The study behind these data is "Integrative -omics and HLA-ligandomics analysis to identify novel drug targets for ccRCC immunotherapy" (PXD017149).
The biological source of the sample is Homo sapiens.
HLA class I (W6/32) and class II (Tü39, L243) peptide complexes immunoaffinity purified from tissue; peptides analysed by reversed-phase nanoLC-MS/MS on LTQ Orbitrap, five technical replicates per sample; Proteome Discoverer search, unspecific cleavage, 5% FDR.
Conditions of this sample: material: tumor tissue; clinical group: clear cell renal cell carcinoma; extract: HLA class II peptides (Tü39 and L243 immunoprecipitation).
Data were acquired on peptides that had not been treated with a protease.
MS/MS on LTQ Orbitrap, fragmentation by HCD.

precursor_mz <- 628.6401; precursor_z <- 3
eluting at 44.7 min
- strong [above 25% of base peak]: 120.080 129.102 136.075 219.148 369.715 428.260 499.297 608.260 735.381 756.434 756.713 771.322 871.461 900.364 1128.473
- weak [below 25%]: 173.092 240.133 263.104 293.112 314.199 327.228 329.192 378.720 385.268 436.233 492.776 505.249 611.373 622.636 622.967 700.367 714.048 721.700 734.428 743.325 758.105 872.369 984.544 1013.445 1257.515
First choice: RGQYCYELDEKAVRPG
Posterior probability: 99%
Modified residues: none
Precursor mass error: -0.6 ppm
Matched intensity: 69%
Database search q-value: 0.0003
Protein match: Vitronectin (VTN, P04004)
Protein positions: 176-191
Neutral mass: 1882.898 Da
Assigned peaks: 173.09: y2, 329.19: y3, 428.26: y4, 499.30: y5, 314.20: y6++, 756.43: y7, 378.72: y7++, 871.46: y8, 436.23: y8++, 984.54: y9, 492.78: y9++, 505.25: b4, 608.26: b5, 771.32: b6, 900.36: b7, 1013.45: b8, 1128.47: b9, 1257.52: b10, 369.72: y7-H2O++, 743.33: a6, 872.37: a7, 622.64: parent-H2O+++, 622.97: parent-NH3+++, 293.11: int. YE, 136.08: Imm-Y